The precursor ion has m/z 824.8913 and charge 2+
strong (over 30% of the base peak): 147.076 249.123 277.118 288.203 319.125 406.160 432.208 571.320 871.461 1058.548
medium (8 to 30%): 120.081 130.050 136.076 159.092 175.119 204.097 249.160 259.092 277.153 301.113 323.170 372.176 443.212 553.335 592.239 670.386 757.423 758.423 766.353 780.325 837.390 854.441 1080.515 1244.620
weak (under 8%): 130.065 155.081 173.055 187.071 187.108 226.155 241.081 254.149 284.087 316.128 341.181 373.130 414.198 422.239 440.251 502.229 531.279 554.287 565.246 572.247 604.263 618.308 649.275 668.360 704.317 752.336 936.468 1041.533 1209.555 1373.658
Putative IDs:
#1 FEEWWNSVPADLR: very strong, 99%
Matched intensity: 52% | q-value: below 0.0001 | From protein: Uncharacterized protein (NVIE_023210, A0A060HSX3) | Protein's organism: Nitrososphaera viennensis | Neutral mass: 1647.768 Da
Assigned peaks: y1 (175.119); y2 (288.203); y5 (571.320); y6 (670.386); y7 (757.423); y8 (871.461); b2 (277.118); b3 (406.160); b4 (592.239); y5-NH3 (554.287); y8-NH3 (854.441); a2 (249.123); internal AD (187.071); internal SV (187.108); internal EE-H2O (241.081); internal EE (259.092); internal EW (316.128); immonium F (120.081); immonium W (159.092)

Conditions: The sample material stems from Nitrososphaera viennensis EN76. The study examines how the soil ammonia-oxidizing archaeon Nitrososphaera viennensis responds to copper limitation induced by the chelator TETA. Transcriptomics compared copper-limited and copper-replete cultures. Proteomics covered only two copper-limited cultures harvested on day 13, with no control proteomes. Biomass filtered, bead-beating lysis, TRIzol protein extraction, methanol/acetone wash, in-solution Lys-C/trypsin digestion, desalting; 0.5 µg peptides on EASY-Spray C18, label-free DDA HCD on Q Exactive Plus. Sample conditions: strain: EN76; material: cells; treatment: copper limitation (TETA chelator); time: 13 days; extract: TRIzol protein extract. Digestion enzyme: trypsin. Acquisition was done on Q Exactive Plus. Where isotope peaks gave a fragment's charge, it was converted to its singly charged m/z.